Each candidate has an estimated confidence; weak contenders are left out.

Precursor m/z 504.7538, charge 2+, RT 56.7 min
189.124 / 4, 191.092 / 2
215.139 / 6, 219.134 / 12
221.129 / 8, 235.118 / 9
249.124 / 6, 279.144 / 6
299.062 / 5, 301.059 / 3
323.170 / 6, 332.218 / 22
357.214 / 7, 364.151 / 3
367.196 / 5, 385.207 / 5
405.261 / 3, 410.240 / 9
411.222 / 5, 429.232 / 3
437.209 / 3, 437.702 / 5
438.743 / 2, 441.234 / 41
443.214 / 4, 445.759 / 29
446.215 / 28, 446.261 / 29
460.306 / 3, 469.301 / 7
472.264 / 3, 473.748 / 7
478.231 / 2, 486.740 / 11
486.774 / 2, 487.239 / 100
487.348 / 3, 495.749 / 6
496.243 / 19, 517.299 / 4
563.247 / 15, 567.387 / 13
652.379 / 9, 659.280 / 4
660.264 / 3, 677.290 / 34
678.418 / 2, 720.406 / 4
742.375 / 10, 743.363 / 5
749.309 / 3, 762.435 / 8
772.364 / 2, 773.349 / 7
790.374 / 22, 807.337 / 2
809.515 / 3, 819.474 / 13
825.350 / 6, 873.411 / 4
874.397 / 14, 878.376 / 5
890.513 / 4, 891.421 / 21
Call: TFDQANLTV - secure, 99%
Elemental formula: C44H69N11O16
Calculated mass: 1007.4924 Da
Error: +0.7 ppm
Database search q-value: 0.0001
Organism: Homo sapiens
Neutral mass: 1007.493 Da
Peak labels:
189.124 / 4 <unknown>, 191.092 / 2 <unknown>
215.139 / 6 <unknown>, 219.134 / 12 <y2>
221.129 / 8 <a2>, 235.118 / 9 <unknown>
249.124 / 6 <b2>, 279.144 / 6 <unknown>
299.062 / 5 <unknown>, 301.059 / 3 <unknown>
323.170 / 6 <unknown>, 332.218 / 22 <y3>
357.214 / 7 <unknown>, 364.151 / 3 <b3>
367.196 / 5 <unknown>, 385.207 / 5 <unknown>
405.261 / 3 <unknown>, 410.240 / 9 <unknown>
411.222 / 5 <unknown>, 429.232 / 3 <y4-17>
437.209 / 3 <unknown>, 437.702 / 5 <unknown>
438.743 / 2 <unknown>, 441.234 / 41 <unknown>
443.214 / 4 <unknown>, 445.759 / 29 <unknown>
446.215 / 28 <unknown>, 446.261 / 29 <y4>
460.306 / 3 <unknown>, 469.301 / 7 <unknown>
472.264 / 3 <unknown>, 473.748 / 7 <unknown>
478.231 / 2 <unknown>, 486.740 / 11 <unknown>
486.774 / 2 <unknown>, 487.239 / 100 <unknown>
487.348 / 3 <unknown>, 495.749 / 6 <precursor-18^2>
496.243 / 19 <precursor-17^2>, 517.299 / 4 <y5>
563.247 / 15 <b5>, 567.387 / 13 <unknown>
652.379 / 9 <unknown>, 659.280 / 4 <b6-18>
660.264 / 3 <b6-17>, 677.290 / 34 <b6>
678.418 / 2 <unknown>, 720.406 / 4 <unknown>
742.375 / 10 <y7-18>, 743.363 / 5 <y7-17>
749.309 / 3 <unknown>, 762.435 / 8 <unknown>
772.364 / 2 <b7-18>, 773.349 / 7 <b7-17>
790.374 / 22 <b7>, 807.337 / 2 <unknown>
809.515 / 3 <unknown>, 819.474 / 13 <unknown>
825.350 / 6 <unknown>, 873.411 / 4 <b8-18>
874.397 / 14 <b8-17>, 878.376 / 5 <unknown>
890.513 / 4 <unknown>, 891.421 / 21 <b8>

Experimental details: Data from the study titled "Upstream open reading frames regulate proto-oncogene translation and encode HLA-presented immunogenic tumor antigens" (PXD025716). organism=Homo sapiens. Experimental condition: material: CD34-enriched hematopoietic progenitor cells from mobilized blood; clinical group: benign (no hematological malignancy); extract: HLA class I peptides (W6/32 immunoaffinity); method: nano-LC-MS/MS, Orbitrap Fusion Lumos, CID, positive. Data were acquired on peptides that had not been treated with a protease. Fragmentation was done with CID.